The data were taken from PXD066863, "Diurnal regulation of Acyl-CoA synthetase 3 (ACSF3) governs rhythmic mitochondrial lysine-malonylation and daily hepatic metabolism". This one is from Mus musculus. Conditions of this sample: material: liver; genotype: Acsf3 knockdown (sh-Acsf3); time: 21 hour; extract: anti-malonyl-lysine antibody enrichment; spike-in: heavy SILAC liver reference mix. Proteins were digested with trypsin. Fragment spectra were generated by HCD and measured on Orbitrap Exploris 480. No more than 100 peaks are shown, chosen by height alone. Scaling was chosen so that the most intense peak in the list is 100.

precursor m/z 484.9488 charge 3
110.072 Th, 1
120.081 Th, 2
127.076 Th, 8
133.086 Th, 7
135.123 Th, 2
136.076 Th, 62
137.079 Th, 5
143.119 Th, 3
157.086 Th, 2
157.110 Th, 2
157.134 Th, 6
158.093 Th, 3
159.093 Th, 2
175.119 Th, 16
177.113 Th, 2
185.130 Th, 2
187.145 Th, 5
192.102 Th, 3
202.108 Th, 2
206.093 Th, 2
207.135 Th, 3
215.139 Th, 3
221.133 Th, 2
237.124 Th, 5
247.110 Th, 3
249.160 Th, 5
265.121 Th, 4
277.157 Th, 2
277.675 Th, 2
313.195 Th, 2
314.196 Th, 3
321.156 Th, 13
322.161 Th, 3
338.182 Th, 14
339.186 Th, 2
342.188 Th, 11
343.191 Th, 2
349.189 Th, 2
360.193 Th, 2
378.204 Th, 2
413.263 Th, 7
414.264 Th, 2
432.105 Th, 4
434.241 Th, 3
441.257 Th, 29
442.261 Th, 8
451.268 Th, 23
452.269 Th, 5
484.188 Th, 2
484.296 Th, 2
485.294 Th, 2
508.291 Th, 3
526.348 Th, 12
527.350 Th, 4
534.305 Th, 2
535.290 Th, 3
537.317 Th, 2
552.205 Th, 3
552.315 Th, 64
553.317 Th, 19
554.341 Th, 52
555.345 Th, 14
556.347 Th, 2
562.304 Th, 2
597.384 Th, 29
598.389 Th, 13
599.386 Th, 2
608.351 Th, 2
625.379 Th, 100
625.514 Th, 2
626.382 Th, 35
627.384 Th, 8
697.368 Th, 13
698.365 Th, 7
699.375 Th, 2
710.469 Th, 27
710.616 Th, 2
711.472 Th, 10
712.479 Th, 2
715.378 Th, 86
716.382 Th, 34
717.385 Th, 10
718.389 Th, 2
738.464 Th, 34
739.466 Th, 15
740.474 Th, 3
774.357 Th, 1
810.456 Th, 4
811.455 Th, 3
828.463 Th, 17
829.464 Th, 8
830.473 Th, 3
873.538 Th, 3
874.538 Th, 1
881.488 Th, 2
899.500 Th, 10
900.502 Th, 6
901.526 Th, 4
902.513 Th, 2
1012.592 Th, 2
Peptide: RNAVLAIYTIYR (99%)
Elemental formula: C67H109N19O17
Mass error: -0.2 ppm
Bonds covered: 9 of 11
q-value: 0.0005
Source protein: Coatomer subunit beta (Copb1, Q9JIF7)
Taxon: Mus musculus
Stretches of unproven order: R1-A3
Peak annotations:
- 127.076: b2-H2O++
- 136.076: Y immonium
- 137.079: Y immonium isotope
- 157.110: y1-H2O
- 157.134: internal LA-CO
- 158.093: y1-NH3
- 175.119: y1
- 185.130: internal LA
- 187.145: internal TI-CO
- 215.139: internal TI
- 221.133: b4++
- 237.124: internal YT-CO
- 247.110: internal YT-H2O
- 249.160: internal IY-CO
- 265.121: internal YT
- 277.157: internal IY
- 277.675: b5++
- 313.195: b6++
- 314.196: a3
- 321.156: y2-NH3
- 322.161: y2-NH3 isotope
- 338.182: y2
- 339.186: y2 isotope
- 342.188: b3
- 343.191: b3 isotope
- 349.189: y5-H2O++
- 360.193: internal IYT-H2O
- 378.204: internal IYT
- 413.263: a4
- 414.264: a4 isotope
- 434.241: y3-NH3
- 441.257: b4
- 442.261: b4 isotope
- 451.268: y3
- 452.269: y3 isotope
- 526.348: a5
- 527.350: a5 isotope
- 534.305: y4-H2O
- 535.290: y4-NH3
- 537.317: b5-NH3
- 552.315: y4
- 553.317: y4 isotope
- 554.341: b5
- 555.345: b5 isotope
- 556.347: b5 2nd isotope
- 597.384: a6
- 598.389: a6 isotope
- 599.386: a6 2nd isotope
- 608.351: b6-NH3
- 625.379: b6
- 626.382: b6 isotope
- 627.384: b6 2nd isotope
- 697.368: y5-H2O
- 698.365: y5-H2O isotope
- 710.469: a7
- 711.472: a7 isotope
- 712.479: a7 2nd isotope
- 715.378: y5
- 716.382: y5 isotope
- 717.385: y5 2nd isotope
- 718.389: y5 3rd isotope
- 738.464: b7
- 739.466: b7 isotope
- 740.474: b7 2nd isotope
- 810.456: y6-H2O
- 811.455: y6-H2O isotope
- 828.463: y6
- 829.464: y6 isotope
- 830.473: y6 2nd isotope
- 881.488: y7-H2O
- 899.500: y7
- 900.502: y7 isotope
- 901.526: b8
- 1012.592: y8